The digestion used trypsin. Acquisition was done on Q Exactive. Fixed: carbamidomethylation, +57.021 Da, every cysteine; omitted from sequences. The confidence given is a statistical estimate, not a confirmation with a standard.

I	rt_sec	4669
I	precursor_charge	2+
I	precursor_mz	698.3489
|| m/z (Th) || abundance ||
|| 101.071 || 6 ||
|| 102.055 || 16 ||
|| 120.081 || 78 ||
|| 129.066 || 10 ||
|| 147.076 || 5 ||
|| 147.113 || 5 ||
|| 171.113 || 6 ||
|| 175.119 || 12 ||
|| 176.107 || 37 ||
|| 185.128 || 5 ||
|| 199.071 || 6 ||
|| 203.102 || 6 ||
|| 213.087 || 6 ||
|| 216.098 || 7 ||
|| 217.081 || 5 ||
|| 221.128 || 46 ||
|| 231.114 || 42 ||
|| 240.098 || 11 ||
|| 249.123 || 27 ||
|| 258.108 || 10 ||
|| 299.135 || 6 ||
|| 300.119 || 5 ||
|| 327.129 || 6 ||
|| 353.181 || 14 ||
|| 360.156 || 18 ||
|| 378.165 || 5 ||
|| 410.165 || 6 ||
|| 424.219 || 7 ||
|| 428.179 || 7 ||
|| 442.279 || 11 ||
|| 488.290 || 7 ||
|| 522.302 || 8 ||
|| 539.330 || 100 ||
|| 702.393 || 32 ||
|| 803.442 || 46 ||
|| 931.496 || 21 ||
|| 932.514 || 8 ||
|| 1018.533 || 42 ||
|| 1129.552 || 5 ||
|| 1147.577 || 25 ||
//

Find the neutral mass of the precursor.
With 1.00728 as the proton mass, (m/z − 1.00728) × 2 = 1394.683 Da.

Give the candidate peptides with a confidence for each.
FTESQTYPGPIR (secure, 99%)

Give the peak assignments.
101.071	Q immonium
102.055	E immonium
120.081	F immonium
175.119	y1
199.071	internal-ES-18
216.098	internal-SQ
217.081	internal-ES
221.128	a2
231.114	b2-18
249.123	b2
360.156	b3-18
378.165	b3
442.279	y4
522.302	y5-17
539.330	y5
702.393	y6
803.442	y7
931.496	y8
1018.533	y9
1147.577	y10